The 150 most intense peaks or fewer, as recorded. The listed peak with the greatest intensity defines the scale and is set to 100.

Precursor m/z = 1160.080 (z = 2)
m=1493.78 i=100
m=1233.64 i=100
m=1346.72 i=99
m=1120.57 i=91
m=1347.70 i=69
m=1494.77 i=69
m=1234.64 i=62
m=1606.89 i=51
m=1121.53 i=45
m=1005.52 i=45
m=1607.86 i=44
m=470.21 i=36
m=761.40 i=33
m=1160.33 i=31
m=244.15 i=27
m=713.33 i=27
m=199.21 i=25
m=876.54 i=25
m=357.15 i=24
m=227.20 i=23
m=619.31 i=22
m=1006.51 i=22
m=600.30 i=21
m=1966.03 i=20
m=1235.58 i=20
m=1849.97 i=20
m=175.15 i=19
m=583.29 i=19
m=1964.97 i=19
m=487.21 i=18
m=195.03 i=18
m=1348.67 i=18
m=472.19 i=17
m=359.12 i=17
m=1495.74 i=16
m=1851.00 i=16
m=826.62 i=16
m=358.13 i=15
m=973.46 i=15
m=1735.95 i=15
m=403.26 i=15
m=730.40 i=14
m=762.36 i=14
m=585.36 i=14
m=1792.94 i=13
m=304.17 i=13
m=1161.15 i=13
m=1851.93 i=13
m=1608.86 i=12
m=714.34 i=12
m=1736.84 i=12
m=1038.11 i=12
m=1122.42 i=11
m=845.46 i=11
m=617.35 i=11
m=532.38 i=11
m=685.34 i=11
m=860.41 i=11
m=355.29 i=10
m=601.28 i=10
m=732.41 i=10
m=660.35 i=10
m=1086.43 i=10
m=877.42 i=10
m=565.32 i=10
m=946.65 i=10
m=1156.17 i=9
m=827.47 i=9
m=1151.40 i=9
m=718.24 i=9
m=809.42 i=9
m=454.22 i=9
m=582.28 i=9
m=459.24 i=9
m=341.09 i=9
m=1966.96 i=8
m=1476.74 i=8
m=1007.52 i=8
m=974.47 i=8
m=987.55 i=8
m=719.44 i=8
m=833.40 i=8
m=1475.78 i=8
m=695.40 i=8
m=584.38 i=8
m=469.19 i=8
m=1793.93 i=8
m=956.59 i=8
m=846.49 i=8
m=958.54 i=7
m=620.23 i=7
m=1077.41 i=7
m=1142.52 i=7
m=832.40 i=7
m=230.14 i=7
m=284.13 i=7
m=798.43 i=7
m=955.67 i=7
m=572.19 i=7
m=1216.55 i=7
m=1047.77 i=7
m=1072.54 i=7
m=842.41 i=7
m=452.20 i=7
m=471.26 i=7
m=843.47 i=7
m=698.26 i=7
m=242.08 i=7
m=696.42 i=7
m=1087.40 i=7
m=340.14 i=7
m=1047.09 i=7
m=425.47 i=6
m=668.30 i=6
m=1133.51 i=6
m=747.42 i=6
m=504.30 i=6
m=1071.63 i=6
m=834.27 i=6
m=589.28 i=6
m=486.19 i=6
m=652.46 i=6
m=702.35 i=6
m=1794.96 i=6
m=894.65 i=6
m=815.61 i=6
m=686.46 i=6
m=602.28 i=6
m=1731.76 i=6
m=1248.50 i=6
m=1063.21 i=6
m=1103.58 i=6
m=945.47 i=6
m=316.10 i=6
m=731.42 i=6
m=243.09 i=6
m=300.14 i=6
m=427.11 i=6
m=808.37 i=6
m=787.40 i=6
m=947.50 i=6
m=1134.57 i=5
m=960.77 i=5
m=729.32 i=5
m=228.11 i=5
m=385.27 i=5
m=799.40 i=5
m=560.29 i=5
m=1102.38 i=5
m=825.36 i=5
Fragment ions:
m/z 175.15: y1
m/z 304.17: y2
m/z 403.26: y3
m/z 532.38: y4
m/z 660.35: y5
m/z 761.40: y6
m/z 876.54: y7
m/z 1005.52: y8
m/z 1120.57: y9
m/z 1233.64: y10
m/z 617.35: y10++
m/z 1346.72: y11
m/z 1493.78: y12
m/z 747.42: y12++
m/z 1606.89: y13
m/z 1735.95: y14
m/z 1792.94: y15
m/z 1849.97: y16
m/z 1964.97: y17
m/z 1047.09: y18++
m/z 227.20: b2
m/z 355.29: b3
m/z 470.21: b4
m/z 584.38: b6
m/z 713.33: b7
m/z 826.62: b8
m/z 973.46: b9
m/z 385.27: y3-H2O
m/z 987.55: y8-H2O
m/z 1216.55: y10-NH3
m/z 1475.78: y12-H2O
m/z 1476.74: y12-NH3
m/z 695.40: b7-H2O
m/z 809.42: b8-NH3
m/z 955.67: b9-H2O
m/z 956.59: b9-NH3
m/z 199.21: a2
m/z 685.34: a7
m/z 798.43: a8
m/z 1151.40: p-H2O++
m/z 471.26: b4 M+1
m/z 714.34: b7 M+1
m/z 762.36: y6 M+1
m/z 827.47: b8 M+1
m/z 877.42: y7 M+1
m/z 974.47: b9 M+1
m/z 1006.51: y8 M+1
m/z 1121.53: y9 M+1
m/z 1234.64: y10 M+1
m/z 1347.70: y11 M+1
m/z 1494.77: y12 M+1
m/z 1607.86: y13 M+1
m/z 1736.84: y14 M+1
m/z 1793.93: y15 M+1
m/z 1851.00: y16 M+1
m/z 1966.03: y17 M+1
First choice: ILQDGGELFLLDEDTQEVER (firm, 99%)
PTMs: none
Formula: C100H159N25O38
Intensity explained: 61%
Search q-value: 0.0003
Taxon: Trypanosoma brucei

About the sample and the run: Organism(s): Trypanosoma brucei. Experimental condition: strain: procyclic form 29-13; material: mitochondrial extract; extract: streptavidin pulldown of biotinylated proteins; genotype: RESC6-TurboID, RESC14 RNAi. The protease used was trypsin. How were the spectra acquired? On Orbitrap Fusion Lumos, using HCD. MS2 resolution: low (0.5 m/z tolerance).